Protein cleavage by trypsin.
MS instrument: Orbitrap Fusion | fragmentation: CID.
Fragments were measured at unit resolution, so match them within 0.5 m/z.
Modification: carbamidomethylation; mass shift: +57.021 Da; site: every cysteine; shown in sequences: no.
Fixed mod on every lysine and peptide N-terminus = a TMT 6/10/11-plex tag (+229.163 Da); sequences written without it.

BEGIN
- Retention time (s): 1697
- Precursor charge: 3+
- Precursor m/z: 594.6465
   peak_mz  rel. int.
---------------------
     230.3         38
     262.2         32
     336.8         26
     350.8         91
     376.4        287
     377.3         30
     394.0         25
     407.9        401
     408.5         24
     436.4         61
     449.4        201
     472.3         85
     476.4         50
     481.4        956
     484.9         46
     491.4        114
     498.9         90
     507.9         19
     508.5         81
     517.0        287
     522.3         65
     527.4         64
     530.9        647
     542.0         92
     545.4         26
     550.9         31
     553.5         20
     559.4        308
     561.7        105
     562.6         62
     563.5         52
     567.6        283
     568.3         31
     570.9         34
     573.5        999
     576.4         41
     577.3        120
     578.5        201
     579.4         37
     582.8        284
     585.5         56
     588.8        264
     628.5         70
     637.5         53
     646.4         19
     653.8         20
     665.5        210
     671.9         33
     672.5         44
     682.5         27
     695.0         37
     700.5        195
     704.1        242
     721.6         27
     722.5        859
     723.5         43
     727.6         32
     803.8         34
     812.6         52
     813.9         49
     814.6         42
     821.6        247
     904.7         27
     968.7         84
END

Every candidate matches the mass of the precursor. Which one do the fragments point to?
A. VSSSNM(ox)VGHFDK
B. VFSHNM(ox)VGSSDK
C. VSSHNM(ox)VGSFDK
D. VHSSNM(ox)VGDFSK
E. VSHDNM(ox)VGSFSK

Answer: B
Number of matched b and y ions: 5 for A, 22 for B, 6 for C, 5 for D and 5 for E.

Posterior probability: 99%
Labelled peaks:
- 481.4: b6(2+)
- 722.5: y5
- 530.9: b7(2+)
- 407.9: b5(2+)
- 559.4: b8(2+)
- 376.4: y1
- 588.8: prec-H2O(3+)
- 821.6: y6
- 704.1: b11(2+)
- 665.5: y4
- 578.5: y3
- 700.5: b4
- 491.4: y2
- 542.0: y8(2+)
- 350.8: b4(2+)
- 472.3: b6-H2O(2+)
- 968.7: y7
- 484.9: y7(2+)
- 672.5: a4
- 723.5: y5 iso1
- 814.6: b5
- 579.4: y3 iso1
- 727.6: y11(2+)
- 377.3: y1 iso1
- 682.5: b4-H2O
- 545.4: b3-H2O